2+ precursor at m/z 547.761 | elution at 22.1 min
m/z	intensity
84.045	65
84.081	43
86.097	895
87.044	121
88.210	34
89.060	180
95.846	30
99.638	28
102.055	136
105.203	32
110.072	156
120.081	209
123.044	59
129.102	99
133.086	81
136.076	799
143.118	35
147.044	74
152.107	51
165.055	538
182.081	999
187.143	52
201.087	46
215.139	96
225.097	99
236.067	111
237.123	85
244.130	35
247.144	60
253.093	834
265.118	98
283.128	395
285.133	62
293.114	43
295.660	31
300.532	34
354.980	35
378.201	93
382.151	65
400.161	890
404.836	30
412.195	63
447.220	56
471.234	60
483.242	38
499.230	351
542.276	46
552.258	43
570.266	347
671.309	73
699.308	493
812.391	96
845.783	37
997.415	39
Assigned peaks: y1 +Y at 182.081, y2 +T at 283.128, b2 +DH at 253.093, b3 +F at 400.161, b4 +V at 499.230, b5 +A at 570.266, b6 +E at 699.308, b7 +L at 812.391, y2-H2O at 265.118, y3-H2O at 378.201, b3-H2O at 382.151, b5-H2O at 552.258, a2 at 225.097, a4 at 471.234, internal LT-CO at 187.143, internal AE at 201.087, internal LT at 215.139, internal FV at 247.144, internal HF at 285.133, internal FVAE at 447.220, immonium E-H2O at 84.045, immonium L/I at 86.097, immonium E at 102.055, immonium H at 110.072, immonium F at 120.081, immonium Y at 136.076
Candidate peptides:
#1 DHFVAELTY, high
Formula: C51H71N11O16 | Calculated monoisotopic mass: 1093.5080 Da | Matched intensity: 78% | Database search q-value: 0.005 | From protein: Glyoxalase domain-containing protein 4 (GLOD4, Q9HC38) | Order taken from the database: D1-H2

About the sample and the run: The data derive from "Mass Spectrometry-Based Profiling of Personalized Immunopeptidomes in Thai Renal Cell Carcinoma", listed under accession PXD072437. Species sampled: Homo sapiens. Sample conditions: material: kidney tumour tissue; clinical group: renal cell carcinoma; extract: HLA class I immunopeptides (W6/32 immunoprecipitation); fraction: 4. The peptides were measured without protease digestion. Measurements were performed with Q Exactive HF as the instrument.